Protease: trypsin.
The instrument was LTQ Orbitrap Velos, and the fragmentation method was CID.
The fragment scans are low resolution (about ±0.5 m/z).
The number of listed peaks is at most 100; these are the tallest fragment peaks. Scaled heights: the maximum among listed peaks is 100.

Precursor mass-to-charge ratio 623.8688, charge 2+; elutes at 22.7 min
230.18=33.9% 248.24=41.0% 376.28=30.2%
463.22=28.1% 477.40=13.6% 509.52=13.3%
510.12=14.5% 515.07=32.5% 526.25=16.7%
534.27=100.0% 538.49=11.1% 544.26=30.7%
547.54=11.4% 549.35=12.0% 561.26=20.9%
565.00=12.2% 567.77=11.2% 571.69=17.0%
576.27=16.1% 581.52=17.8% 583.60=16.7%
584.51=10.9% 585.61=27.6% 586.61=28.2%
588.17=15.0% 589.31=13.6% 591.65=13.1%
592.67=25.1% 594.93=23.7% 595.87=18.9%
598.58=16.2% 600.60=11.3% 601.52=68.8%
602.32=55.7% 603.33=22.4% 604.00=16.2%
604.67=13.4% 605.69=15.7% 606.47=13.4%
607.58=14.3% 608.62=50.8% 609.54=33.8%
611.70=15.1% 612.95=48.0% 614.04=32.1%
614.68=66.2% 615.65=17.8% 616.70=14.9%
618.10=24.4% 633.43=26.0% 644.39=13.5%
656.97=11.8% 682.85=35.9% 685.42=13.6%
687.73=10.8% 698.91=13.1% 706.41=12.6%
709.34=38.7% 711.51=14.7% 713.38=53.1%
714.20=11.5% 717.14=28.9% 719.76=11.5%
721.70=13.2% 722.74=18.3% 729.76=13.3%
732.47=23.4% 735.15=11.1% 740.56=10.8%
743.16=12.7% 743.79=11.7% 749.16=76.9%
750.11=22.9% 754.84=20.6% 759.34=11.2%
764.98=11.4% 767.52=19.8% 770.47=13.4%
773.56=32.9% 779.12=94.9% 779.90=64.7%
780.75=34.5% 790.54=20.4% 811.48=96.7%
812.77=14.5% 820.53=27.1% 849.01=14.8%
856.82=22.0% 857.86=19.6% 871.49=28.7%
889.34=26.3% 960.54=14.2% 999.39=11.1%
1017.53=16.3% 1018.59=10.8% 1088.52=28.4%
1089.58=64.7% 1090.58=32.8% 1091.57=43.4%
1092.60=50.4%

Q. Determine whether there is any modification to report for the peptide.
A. Yes. To report: a TMT 6/10/11-plex tag on the N-terminus, N-ethylmaleimide on C2 and a TMT 6/10/11-plex tag on K7.

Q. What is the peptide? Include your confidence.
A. (tmt)-GC(nem)VVGTK(tmt)
Confidence in the match: high

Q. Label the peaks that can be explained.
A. 376.28 (y1), 477.40 (y2), 515.07 (b2), 534.27 (y3), 614.68 (parent-H2O²⁺), 633.43 (y4), 713.38 (b4), 714.20 (b4 13C), 732.47 (y5), 770.47 (b5), 871.49 (b6), 960.54 (y6)

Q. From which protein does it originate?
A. Large ribosomal subunit protein uL3 (Rpl3, P27659), residues 335 to 341; it is shared, with other genes numbering 1.

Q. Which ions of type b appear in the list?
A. b2, b4, b5 and b6.